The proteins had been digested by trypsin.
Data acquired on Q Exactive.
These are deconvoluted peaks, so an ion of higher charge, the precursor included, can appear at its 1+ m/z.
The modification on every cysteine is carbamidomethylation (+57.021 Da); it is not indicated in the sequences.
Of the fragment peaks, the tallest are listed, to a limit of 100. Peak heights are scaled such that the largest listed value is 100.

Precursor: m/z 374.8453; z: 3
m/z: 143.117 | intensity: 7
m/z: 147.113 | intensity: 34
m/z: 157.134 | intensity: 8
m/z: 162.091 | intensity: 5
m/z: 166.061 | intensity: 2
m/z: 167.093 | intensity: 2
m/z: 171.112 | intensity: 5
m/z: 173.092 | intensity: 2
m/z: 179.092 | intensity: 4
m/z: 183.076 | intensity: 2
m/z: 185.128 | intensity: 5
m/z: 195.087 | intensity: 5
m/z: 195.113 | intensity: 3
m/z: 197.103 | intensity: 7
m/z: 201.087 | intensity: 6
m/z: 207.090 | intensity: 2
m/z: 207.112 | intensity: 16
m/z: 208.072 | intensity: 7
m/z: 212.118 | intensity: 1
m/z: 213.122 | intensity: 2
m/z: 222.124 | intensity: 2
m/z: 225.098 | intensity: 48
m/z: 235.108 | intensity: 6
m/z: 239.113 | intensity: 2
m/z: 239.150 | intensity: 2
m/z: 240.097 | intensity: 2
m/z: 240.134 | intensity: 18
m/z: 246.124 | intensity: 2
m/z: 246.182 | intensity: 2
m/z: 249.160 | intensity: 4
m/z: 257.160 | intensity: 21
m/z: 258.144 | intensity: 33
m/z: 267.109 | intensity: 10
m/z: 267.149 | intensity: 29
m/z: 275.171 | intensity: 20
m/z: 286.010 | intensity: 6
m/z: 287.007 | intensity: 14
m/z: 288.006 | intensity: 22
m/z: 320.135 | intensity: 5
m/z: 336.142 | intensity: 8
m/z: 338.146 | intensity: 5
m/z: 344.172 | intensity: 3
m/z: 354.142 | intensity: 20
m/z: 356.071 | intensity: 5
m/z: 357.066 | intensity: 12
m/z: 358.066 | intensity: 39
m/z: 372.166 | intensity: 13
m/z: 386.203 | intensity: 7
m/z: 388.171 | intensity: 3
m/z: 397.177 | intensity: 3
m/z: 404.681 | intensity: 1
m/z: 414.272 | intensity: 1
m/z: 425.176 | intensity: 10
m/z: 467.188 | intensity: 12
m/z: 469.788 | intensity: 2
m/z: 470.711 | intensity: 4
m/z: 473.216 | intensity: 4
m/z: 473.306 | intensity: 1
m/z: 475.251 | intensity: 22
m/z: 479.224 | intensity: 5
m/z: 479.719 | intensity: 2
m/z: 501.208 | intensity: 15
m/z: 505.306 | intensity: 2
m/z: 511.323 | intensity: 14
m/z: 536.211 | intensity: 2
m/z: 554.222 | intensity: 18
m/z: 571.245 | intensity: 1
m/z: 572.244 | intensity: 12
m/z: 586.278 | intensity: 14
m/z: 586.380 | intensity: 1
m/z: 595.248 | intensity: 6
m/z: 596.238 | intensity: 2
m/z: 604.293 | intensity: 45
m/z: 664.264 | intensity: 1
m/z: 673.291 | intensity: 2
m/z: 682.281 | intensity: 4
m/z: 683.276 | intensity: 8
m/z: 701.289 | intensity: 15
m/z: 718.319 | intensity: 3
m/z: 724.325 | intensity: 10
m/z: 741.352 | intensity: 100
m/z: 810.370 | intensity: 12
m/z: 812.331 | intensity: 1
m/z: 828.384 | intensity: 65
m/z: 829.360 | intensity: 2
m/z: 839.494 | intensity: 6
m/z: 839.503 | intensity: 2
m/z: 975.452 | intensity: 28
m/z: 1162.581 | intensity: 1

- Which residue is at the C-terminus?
  Residue: lysine (K).

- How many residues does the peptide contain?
  Its length is 9 residues.

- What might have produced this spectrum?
  1. FFSHEAEQK 99%

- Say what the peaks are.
  147.113  y1+
173.092  internal EA-CO
183.076  internal EA-H2O
197.103  internal SH-CO
201.087  internal EA
207.090  internal SH-H2O
207.112  internal FS-CO
225.098  internal SH
235.108  internal FS
239.113  internal HE-CO
257.160  y2-H2O+
258.144  y2-NH3+
267.109  internal HE
267.149  a2+
275.171  y2+
320.135  internal HEA-H2O
338.146  internal HEA
354.142  internal SHE
372.166  internal FSH
386.203  y3-H2O+
425.176  internal SHEA
467.188  internal HEAE
475.251  y4+
479.224  y8-H2O++
479.719  y8-NH3++
501.208  internal FSHE
586.278  y5-H2O+
604.293  y5+
724.325  y6-NH3+
741.352  y6+
810.370  y7-H2O+
828.384  y7+
975.452  y8+

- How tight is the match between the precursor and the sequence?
  Computed m/z 374.8453, giving -0.1 ppm error.

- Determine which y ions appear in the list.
  y1, y2, y4, y5, y6, y7 and y8.